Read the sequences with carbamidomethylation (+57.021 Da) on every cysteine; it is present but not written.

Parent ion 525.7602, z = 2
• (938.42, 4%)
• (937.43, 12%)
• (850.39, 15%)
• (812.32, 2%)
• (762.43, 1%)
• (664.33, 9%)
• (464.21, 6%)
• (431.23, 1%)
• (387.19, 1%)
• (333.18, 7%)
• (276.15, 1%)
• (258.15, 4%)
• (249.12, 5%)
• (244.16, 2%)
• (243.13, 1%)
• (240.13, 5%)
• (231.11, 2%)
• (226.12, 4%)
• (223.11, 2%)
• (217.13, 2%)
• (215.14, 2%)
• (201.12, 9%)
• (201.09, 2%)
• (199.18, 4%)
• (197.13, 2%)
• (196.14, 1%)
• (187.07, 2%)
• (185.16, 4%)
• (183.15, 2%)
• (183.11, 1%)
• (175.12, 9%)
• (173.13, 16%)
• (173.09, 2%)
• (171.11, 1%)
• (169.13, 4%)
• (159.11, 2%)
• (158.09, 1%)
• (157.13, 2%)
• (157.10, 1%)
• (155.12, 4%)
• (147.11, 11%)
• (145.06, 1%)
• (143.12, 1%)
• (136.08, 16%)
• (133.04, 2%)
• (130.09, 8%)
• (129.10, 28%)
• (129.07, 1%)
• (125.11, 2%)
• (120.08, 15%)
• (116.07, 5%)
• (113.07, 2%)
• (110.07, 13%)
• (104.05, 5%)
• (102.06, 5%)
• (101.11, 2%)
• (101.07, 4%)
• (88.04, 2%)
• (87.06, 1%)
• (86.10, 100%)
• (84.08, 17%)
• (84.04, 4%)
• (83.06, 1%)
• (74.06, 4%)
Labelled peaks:
147.11: y1
276.15: y2
333.18: y3
464.21: y4
664.33: y6
850.39: y8
937.43: y9
201.12: b2
258.15: b3
387.19: b4
129.10: y1-H2O
130.09: y1-NH3
183.11: b2-H2O
240.13: b3-H2O
173.13: a2
145.06: SG internal
187.07: GE internal
84.04: E-H2O immonium
84.08: K-NH3 immonium
86.10: L/I immonium
101.11: K immonium
102.06: E immonium
104.05: M immonium
Proposed sequence: LSGESLMGEK (99%)
Monoisotopic mass: 1049.5063 Da
Error: -0.4 ppm
Backbone bonds with an ion: 8 of 9
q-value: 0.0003
Order taken from the database: S5-L6

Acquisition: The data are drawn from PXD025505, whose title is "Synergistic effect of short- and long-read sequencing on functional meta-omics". Proteins co-extracted from frozen feces (Qiagen AllPrep, APP buffer precipitation); 1 µg run into one SDS gel band, in-gel reduction, alkylation and trypsin digestion; nanoLC-MS/MS with a 120 min gradient on a Q Exactive HF, data-dependent top-10. Sample conditions: organism: human gut metagenome; material: feces; clinical group: healthy; extract: protein fraction from sequential DNA/RNA/protein extraction, in-gel tryptic digest. The sample was digested using trypsin. The measurements were made on Q Exactive HF.